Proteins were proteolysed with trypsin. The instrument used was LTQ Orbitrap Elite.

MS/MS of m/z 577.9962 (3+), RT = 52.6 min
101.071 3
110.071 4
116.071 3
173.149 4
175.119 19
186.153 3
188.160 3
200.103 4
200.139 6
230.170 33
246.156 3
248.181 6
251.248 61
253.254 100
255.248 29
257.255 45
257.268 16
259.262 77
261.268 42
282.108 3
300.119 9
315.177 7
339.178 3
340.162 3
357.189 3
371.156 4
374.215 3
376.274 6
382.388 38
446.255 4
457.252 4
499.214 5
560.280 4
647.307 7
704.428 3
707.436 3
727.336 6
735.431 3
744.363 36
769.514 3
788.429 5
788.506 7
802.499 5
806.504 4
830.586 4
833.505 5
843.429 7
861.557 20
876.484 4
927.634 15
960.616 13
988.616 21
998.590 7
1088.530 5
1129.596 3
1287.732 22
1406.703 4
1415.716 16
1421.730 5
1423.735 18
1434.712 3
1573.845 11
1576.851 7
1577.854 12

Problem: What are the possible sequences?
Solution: (+229.16)-GK(+229.16)GSTVPSDAQAR
Confidence in the match: 99%
Runners-up: none close

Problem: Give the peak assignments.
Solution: Q immonium = 101.071 | y(1) = 175.119 | whole tag = 230.170 | y(2) = 246.156 | y(3)-NH3 = 357.189 | y(3) = 374.215 | y(5) = 560.280 | y(6) = 647.307 | y(7)-NH3 = 727.336 | y(7) = 744.363 | b(4) = 788.506 | y(8) = 843.429 | b(6) = 988.616 | y(11) = 1088.530 | b(9) = 1287.732

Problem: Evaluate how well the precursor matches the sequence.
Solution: The deviation from the calculated m/z of 577.9966 is -0.8 ppm.